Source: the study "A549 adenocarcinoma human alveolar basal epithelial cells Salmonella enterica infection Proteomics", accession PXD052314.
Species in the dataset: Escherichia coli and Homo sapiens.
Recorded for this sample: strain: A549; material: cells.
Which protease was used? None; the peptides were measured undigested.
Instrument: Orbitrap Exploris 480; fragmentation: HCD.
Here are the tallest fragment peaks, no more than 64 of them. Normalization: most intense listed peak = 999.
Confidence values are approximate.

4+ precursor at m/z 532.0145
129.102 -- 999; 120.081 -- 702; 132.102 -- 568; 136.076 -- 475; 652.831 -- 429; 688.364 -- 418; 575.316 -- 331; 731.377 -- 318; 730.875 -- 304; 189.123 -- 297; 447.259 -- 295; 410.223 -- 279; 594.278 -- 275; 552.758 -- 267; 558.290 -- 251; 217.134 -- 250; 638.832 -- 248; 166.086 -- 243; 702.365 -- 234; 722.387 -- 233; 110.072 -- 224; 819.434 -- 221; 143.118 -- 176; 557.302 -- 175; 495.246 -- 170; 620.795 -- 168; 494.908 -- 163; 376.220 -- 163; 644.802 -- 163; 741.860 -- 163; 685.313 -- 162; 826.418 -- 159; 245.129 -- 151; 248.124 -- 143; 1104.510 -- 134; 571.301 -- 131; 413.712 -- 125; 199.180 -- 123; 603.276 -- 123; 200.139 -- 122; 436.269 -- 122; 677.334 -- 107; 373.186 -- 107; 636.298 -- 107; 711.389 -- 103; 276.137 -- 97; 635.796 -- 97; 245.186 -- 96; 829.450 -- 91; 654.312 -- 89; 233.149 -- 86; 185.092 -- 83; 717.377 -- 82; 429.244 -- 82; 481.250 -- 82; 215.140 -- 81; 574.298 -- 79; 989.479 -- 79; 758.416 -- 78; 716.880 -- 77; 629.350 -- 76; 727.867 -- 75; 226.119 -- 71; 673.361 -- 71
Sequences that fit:
- KGIHFQDYDTTPFQAKTQ	very strong, 99%
Chemical formula: C96H141N25O30; Calculated mass: 2124.0276 Da; Intensity explained: 47%; Cleavages seen: 12 of 17; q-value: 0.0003; Source protein: 15-hydroxyprostaglandin dehydrogenase [NAD(+)] (HPGD, P15428); Position in protein: 249-266; Observed mass: 2124.029 Da
Ions assigned:
imm H	110.07
imm F	120.08
imm Y	136.08
internal AK	200.14
internal PF-CO	217.13
internal PF	245.13
y2	248.12
internal PFQ	373.19
y3	376.22
y7++	410.22
b7++	413.71
y4-H2O	429.24
b4	436.27
y4	447.26
b8++	495.25
b9++	552.76
y5-H2O	557.30
y5-NH3	558.29
y5	575.32
b10-H2O++	594.28
b10++	603.28
b11-H2O++	644.80
b6	711.39
y6	722.39
y7	819.43
b7	826.42
b8	989.48
b9	1104.51